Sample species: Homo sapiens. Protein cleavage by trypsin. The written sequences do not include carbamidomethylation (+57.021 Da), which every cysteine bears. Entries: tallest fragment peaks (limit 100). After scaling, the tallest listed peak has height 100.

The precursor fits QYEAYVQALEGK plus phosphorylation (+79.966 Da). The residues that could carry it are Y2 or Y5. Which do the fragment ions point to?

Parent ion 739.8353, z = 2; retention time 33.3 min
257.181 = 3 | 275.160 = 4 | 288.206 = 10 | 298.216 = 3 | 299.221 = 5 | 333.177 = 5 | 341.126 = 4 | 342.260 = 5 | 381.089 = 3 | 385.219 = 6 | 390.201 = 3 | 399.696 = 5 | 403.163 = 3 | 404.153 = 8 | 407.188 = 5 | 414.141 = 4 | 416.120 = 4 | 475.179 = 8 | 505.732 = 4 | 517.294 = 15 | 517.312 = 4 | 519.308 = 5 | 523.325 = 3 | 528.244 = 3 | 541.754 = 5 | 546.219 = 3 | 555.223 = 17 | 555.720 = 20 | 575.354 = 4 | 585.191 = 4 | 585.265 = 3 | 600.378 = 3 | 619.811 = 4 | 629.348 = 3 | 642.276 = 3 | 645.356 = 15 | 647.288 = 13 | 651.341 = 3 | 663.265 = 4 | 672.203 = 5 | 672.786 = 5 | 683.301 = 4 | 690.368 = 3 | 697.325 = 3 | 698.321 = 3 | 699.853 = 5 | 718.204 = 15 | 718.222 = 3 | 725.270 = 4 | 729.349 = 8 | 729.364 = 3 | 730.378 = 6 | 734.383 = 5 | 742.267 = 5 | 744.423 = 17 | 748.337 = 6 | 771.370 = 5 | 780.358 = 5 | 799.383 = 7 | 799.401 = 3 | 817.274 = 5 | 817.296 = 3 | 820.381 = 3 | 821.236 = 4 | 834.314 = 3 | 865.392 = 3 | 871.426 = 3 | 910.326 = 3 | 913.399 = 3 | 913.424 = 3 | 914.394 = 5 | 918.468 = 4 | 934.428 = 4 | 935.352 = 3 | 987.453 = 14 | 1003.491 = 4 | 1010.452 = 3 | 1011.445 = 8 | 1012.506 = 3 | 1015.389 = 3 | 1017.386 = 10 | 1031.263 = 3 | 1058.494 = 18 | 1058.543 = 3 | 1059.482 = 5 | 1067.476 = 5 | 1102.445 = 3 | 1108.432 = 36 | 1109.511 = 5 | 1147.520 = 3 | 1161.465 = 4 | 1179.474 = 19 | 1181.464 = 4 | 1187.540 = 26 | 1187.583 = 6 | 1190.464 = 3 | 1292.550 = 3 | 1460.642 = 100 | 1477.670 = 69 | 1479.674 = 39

The position is Y5, as in QYEAY(+79.97)VQALEGK. What is seen for y8 at 987.453, y9 at 1058.494 and y10 at 1187.540 fits Y5 and does not fit Y2.

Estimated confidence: 99%
Annotation: y3 = 333.177, b3-H2O = 403.163, internal-AY(+79.97)V = 414.141, b4-NH3 = 475.179, y5 = 517.294, y10-H2O²⁺ = 585.265, y6 = 645.356, b5-NH3 = 718.204, y7 = 744.423, b6-NH3 = 817.274, b6 = 834.314, y8 = 987.453, b8-H2O = 1015.389, y9 = 1058.494, y10 = 1187.540